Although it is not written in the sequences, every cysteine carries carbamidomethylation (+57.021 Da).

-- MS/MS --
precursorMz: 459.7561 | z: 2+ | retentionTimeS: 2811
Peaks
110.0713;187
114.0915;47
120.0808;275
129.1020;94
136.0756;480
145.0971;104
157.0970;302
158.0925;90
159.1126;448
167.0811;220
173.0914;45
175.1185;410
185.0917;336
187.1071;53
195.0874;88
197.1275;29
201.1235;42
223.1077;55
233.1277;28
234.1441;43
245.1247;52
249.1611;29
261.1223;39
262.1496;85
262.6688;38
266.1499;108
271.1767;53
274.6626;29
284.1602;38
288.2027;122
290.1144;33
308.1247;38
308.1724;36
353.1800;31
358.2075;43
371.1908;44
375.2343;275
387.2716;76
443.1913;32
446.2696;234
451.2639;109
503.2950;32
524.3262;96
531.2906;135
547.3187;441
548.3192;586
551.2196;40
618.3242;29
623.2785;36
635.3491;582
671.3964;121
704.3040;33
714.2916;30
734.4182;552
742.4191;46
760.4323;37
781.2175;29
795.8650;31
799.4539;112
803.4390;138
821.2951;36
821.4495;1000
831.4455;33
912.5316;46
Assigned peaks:
- Y immonium, 136.0756
- a2+, 157.0970
- y1-NH3+, 158.0925
- int SV-CO, 159.1126
- b2-H2O+, 167.0811
- y1+, 175.1185
- b2+, 185.0917
- int SV, 187.1071
- int PY-CO, 233.1277
- int PY, 261.1223
- b3-H2O+, 266.1499
- y2-NH3+, 271.1767
- y4++, 274.6626
- b3+, 284.1602
- y2+, 288.2027
- b4-H2O+, 353.1800
- b4+, 371.1908
- y3+, 451.2639
- y4-NH3+, 531.2906
- y4+, 548.3192
- y5-NH3+, 618.3242
- y5+, 635.3491
- y6+, 734.4182
- y7-H2O+, 803.4390
- y7+, 821.4495
Possible peptides: {"PSVSPYLR": 0.99}
Mods: none; Molecular formula: C42H67N11O12; Precursor error: +0.6 ppm; Observed mass: 917.498 Da; Order not shown by the fragments: none

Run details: The biological material was derived from Homo sapiens. Fragmented using HCD.